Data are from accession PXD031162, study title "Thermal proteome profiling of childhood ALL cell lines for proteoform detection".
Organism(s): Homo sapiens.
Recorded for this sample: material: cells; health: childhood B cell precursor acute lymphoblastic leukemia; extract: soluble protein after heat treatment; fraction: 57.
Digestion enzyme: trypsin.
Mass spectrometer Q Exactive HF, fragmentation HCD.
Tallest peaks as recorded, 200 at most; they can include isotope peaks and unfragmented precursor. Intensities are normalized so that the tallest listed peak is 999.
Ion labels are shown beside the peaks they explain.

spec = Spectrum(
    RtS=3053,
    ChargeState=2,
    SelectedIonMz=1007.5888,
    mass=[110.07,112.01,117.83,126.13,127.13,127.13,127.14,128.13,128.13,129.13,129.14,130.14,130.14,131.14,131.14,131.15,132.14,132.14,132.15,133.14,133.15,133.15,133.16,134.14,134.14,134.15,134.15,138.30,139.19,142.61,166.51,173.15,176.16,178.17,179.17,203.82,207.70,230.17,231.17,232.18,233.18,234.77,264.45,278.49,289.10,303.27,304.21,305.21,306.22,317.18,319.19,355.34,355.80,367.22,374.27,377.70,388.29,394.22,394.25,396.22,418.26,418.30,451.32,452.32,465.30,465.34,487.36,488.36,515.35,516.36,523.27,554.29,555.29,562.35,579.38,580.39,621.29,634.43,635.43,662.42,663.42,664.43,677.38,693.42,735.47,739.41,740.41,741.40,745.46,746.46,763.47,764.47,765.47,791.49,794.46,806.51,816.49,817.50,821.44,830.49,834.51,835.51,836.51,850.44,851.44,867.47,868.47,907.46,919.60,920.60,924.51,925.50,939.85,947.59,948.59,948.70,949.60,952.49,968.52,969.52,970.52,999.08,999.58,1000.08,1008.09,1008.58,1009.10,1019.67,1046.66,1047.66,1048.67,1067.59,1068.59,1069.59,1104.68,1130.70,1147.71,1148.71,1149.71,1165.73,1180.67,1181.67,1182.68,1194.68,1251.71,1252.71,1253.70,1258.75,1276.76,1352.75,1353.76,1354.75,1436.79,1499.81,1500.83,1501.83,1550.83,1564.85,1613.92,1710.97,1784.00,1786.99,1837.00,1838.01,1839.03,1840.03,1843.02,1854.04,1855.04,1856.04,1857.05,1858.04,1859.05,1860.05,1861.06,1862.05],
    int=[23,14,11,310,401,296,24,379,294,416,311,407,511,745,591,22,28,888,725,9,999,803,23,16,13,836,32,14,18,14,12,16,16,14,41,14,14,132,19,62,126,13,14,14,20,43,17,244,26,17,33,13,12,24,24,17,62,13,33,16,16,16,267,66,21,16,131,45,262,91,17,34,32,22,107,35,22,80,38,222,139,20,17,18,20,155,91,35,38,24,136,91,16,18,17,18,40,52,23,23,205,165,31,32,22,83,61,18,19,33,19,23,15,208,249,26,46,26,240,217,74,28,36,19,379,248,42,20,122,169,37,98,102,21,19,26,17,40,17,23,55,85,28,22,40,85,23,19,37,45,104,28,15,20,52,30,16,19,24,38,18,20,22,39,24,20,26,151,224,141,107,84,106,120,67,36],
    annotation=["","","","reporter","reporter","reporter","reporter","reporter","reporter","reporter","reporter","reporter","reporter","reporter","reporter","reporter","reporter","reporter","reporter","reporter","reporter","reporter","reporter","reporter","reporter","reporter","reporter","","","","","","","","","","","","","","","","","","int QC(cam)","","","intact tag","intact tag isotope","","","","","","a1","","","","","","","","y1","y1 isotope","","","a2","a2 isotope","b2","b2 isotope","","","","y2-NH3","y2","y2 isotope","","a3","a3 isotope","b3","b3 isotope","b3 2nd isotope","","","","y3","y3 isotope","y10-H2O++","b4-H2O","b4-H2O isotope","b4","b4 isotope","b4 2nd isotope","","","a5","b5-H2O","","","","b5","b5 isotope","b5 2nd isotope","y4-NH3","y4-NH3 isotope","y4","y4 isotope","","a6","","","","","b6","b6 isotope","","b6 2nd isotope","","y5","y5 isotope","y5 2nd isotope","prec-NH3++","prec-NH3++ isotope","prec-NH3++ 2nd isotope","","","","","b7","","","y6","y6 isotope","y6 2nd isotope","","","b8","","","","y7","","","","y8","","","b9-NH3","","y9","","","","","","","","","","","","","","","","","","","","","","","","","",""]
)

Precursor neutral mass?
From (m/z − 1.00728) × 2 we get 2013.163 Da.

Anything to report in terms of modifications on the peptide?
Yes, namely a TMTpro tag on the N-terminus, carbamidomethylation on C10 and a TMTpro tag on K12.

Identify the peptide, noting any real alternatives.
(tmtpro)-PLFTALVTQC(cam)QK(tmtpro)
Reliability: firm, 99%
Other candidates: none in contention

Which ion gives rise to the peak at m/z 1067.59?
Ion: y6. m/z: 1067.59. Corresponds to the last 6 residues (VTQCQK), charge 1+.